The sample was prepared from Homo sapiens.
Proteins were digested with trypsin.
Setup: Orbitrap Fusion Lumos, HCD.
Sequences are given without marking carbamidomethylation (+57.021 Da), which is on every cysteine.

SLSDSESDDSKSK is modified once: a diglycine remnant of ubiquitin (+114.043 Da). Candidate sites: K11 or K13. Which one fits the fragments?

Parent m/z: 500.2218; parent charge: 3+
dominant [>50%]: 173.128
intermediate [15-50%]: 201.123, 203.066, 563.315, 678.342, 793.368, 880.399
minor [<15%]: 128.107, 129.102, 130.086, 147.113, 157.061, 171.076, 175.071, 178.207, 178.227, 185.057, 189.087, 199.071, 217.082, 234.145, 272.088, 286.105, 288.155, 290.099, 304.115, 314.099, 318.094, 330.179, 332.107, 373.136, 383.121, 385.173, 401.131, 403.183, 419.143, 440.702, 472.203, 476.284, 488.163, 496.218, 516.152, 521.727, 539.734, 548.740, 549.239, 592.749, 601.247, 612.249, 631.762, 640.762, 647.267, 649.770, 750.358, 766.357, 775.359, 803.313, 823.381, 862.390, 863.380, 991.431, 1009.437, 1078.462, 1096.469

The modification is located at K11, i.e. SLSDSESDDSK(gg)SK. Ion(s) y1 at 147.113 and y2 at 234.145: match for K11, no match for K13.

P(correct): 99%
Labelled peaks:
| m/z | ion |
|---|---|
| 129.10 | y1-H2O |
| 130.09 | y1-NH3 |
| 147.11 | y1 |
| 173.13 | a2 |
| 175.07 | int. SD-CO |
| 185.06 | int. SD-H2O |
| 189.09 | int. SE-CO |
| 199.07 | int. SE-H2O |
| 201.12 | b2 |
| 203.07 | int. SD |
| 217.08 | int. SE |
| 234.15 | y2 |
| 272.09 | int. SDS-H2O |
| 286.11 | int. SES-H2O |
| 288.16 | b3 |
| 290.10 | int. SDS |
| 304.12 | int. SES |
| 314.10 | int. DSE-H2O |
| 318.09 | int. SDD |
| 330.18 | int. SK(gg) |
| 332.11 | int. DSE |
| 385.17 | b4-H2O |
| 403.18 | b4 |
| 419.14 | int. SDSE |
| 440.70 | y7²⁺ |
| 472.20 | b5-H2O |
| 476.28 | y3 |
| 496.22 | y8-H2O²⁺ |
| 539.73 | y9-H2O²⁺ |
| 548.74 | y9²⁺ |
| 549.24 | y9²⁺ isotope |
| 563.32 | y4 |
| 601.25 | b6-H2O |
| 640.76 | y11-H2O²⁺ |
| 649.77 | y11²⁺ |
| 678.34 | y5 |
| 775.36 | y6-H2O |
| 793.37 | y6 |
| 862.39 | y7-H2O |
| 863.38 | y7-NH3 |
| 880.40 | y7 |
| 991.43 | y8-H2O |
| 1009.44 | y8 |
| 1078.46 | y9-H2O |
| 1096.47 | y9 |